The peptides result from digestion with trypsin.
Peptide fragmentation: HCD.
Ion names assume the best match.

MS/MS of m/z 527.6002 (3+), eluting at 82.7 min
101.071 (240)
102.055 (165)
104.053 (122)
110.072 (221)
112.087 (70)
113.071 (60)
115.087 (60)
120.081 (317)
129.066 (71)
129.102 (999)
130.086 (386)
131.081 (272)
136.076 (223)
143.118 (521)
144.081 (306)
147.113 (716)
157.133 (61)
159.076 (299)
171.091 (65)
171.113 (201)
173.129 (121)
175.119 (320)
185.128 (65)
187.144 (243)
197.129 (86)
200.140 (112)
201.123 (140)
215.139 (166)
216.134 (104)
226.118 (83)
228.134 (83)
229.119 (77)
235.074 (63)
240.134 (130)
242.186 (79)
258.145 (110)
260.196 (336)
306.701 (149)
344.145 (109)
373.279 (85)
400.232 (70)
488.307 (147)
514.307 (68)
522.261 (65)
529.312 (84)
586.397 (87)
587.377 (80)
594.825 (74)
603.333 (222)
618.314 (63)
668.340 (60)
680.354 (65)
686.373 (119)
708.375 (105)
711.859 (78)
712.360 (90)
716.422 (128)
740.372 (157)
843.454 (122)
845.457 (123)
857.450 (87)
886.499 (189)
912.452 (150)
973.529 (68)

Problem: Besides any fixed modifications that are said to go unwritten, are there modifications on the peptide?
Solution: Yes. What should be reported: oxidation on M4.

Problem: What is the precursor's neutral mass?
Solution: First m/z − 1.00728, then × 3: 1579.779 Da.

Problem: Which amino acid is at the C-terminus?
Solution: Lysine, written K.

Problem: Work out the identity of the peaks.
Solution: {"y1-H2O": 129.102, "y1": 147.113, "y1-NH3": 130.086, "y2": 260.196, "b2": 159.076, "a2": 131.081, "y3(2+)": 187.144, "immonium Q": 101.071, "y5": 603.333, "immonium E": 102.055, "y13(2+)": 740.372, "y4": 488.307, "y6": 716.422, "y7": 845.457, "immonium M": 104.053, "internal-LDD": 344.145, "y13-CH4SO(2+)": 708.375, "y12(2+)+i": 712.360, "y3": 373.279, "y2-H2O": 242.186, "y12(2+)": 711.859, "y10(2+)": 594.825, "y8": 973.529, "y11(2+)": 668.340}

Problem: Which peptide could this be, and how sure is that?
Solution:
* TGSM(ox)SKQELDDILK | high, 99%

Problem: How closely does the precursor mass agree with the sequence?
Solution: The computed m/z is 527.5994; the error is therefore +1.5 ppm.

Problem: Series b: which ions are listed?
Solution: b2.

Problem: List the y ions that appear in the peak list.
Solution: y1, y2, y3, y4, y5, y6, y7, y8, y10, y11, y12 and y13.

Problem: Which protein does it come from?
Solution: Chromodomain-helicase-DNA-binding protein 4 (CHD4, Q14839), residues 1207 to 1220.